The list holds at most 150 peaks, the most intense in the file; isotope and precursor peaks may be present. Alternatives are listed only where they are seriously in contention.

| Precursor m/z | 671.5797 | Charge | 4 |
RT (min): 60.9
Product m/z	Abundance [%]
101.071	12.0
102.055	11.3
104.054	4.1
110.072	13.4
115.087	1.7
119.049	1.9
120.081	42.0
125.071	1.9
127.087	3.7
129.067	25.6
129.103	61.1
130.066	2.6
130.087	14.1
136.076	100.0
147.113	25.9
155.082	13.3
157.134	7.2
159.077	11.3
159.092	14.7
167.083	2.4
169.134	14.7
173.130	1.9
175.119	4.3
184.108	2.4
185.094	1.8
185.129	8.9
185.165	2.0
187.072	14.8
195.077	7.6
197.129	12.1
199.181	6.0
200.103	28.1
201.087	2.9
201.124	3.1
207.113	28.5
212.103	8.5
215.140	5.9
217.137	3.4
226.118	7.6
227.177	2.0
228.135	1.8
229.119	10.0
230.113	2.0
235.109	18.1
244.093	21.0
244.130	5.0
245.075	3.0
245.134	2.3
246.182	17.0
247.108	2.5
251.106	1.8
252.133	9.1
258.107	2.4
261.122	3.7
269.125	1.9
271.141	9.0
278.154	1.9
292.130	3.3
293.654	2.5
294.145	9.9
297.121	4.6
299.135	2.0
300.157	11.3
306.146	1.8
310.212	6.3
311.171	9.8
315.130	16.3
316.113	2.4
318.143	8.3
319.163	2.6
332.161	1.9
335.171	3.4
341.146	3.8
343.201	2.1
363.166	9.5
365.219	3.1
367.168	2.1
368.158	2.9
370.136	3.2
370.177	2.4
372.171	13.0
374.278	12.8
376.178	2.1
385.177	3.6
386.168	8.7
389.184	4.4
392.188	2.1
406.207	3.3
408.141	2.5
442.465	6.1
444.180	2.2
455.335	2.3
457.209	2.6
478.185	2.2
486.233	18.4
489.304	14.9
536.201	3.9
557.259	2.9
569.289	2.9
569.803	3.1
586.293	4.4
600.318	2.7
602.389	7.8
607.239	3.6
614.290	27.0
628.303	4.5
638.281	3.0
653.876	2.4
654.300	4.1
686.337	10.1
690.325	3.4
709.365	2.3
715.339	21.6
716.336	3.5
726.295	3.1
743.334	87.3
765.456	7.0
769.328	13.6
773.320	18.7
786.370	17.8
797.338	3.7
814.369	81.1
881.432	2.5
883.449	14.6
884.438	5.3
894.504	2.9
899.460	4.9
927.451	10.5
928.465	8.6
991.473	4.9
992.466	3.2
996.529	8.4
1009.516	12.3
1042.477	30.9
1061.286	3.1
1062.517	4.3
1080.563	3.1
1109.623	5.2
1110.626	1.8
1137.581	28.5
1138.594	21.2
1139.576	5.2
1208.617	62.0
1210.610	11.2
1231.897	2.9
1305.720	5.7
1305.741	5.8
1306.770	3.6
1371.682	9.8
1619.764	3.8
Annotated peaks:
  136.076 immonium Y
  743.334 b6
  814.369 b7
  1208.617 y11
  129.103 y1-H2O
  1042.477 b9
  1137.581 y10
  200.103 int. AGA
  614.290 b5
  147.113 y1
  129.067 int. AG
  715.339 a6
  1138.594 y10 isotope
  244.093 int. DAG
  486.233 b4
  235.109 b4-NH3++
  786.370 a7
  246.182 y2
  315.130 int. DAGA
  489.304 y4
  187.072 int. DA
  130.087 y1-NH3
  372.171 b6++
  374.278 y3
  1009.516 y8
  101.071 immonium Q
  102.055 immonium E
  159.077 int. DA-CO
  300.157 int. ALD
  927.451 b8
  229.119 int. LD
  1371.682 y12
  363.166 b6-H2O++
  271.141 int. AGAA
  185.129 int. AL
  602.389 y5
  157.134 int. AL-CO
  765.456 y6
  244.130 int. DK
  899.460 a8
  586.293 a5
  797.338 b7-NH3
  716.336 a6 isotope
  292.130 int. YAG
  370.136 b3-NH3
  201.124 int. LD-CO
  1080.563 y9
  245.075 int. DE
  557.259 b10++
  201.087 int. EA
  569.289 y10++
  894.504 y7
  408.141 int. DEY
  316.113 int. ADE
  258.107 int. QE
  230.113 int. QE-CO
  299.135 b5-NH3++
  228.135 int. VQ
  306.146 int. AAY
Top candidate: DDRVQEALDAGAAYAGADEYIDKVK
Match confidence: 99%
Mods: none | Elemental formula: C115H179N31O43 | Theoretical neutral mass: 2682.2773 Da | Error: +4.6 ppm | Matched intensity: 65% | Source protein: Large ribosomal subunit protein uL1 (rplA, A0A0B7GTZ5)
Likely also present: NPVYSFPVLLSSGYKDVK, 3+, precursor 671.70. Ions: b2 212.103, b3 311.171, y8 883.449, y10 1109.623, y12 1305.741

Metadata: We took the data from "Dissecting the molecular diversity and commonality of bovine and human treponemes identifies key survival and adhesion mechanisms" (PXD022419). Conditions of this sample: material: cell pellet. Digestion enzyme: trypsin. These spectra were measured on Q Exactive.